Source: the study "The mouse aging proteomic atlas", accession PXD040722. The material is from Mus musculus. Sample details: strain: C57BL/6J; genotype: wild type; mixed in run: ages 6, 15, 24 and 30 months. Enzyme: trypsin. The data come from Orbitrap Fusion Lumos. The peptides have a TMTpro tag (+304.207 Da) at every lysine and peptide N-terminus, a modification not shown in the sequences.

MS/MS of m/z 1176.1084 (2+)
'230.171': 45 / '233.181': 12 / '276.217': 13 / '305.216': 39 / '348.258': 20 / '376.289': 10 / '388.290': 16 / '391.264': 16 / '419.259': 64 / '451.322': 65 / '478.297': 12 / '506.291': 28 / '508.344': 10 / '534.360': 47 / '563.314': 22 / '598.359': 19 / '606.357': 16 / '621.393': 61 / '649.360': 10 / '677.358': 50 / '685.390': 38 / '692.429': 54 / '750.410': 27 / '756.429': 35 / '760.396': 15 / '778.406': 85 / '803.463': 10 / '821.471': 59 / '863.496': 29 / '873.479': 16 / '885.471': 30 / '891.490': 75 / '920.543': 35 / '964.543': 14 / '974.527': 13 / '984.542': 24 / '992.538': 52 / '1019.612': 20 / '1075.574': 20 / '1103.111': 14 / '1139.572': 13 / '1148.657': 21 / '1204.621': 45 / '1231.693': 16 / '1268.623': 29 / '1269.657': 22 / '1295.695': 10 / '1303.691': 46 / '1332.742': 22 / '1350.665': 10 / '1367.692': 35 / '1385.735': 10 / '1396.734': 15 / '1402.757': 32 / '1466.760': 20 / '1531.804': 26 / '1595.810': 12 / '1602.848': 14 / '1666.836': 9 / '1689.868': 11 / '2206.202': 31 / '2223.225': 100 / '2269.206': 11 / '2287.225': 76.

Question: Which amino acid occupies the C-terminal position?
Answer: Lysine, symbol K.

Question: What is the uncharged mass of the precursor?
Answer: 2350.202 Da, the result of (m/z minus 1.00728) times 2.

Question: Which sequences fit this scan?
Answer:
1. NSGNTLTM[Oxidation]EVVEASM[Oxidation]K - confident

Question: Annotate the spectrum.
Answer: cleaved tag 305.216, a1 391.264, b1 419.259, y1 451.322, a2 478.297, b2 506.291, y2-CH4SO 534.360, b3 563.314, y2 598.359, y3-CH4SO 621.393, a4 649.360, b4 677.358, y3 685.390, y4-CH4SO 692.429, a5 750.410, y4 756.429, b5-H2O 760.396, b5 778.406, y5-CH4SO 821.471, a6 863.496, b6-H2O 873.479, y5 885.471, b6 891.490, y6-CH4SO 920.543, a7 964.543, b7-H2O 974.527, y6 984.542, b7 992.538, y7-CH4SO 1019.612, b8-CH4SO 1075.574, b8 1139.572, y8-CH4SO 1148.657, b9-CH4SO 1204.621, b9 1268.623, y9-CH4SO 1295.695, b10-CH4SO 1303.691, b10-NH3 1350.665, b10 1367.692, y10-CH4SO 1396.734, b11-CH4SO 1402.757, b11 1466.760, b12-CH4SO 1531.804, b12 1595.810, b13-CH4SO 1602.848, b13 1666.836, b14-CH4SO 1689.868

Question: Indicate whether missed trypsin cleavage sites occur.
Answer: No site was missed.

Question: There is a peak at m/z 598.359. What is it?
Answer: The peak at m/z 598.359 is y2: the last 2 residues (MK), charge 1+.

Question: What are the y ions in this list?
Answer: y1, y2, y3, y4, y5 and y6.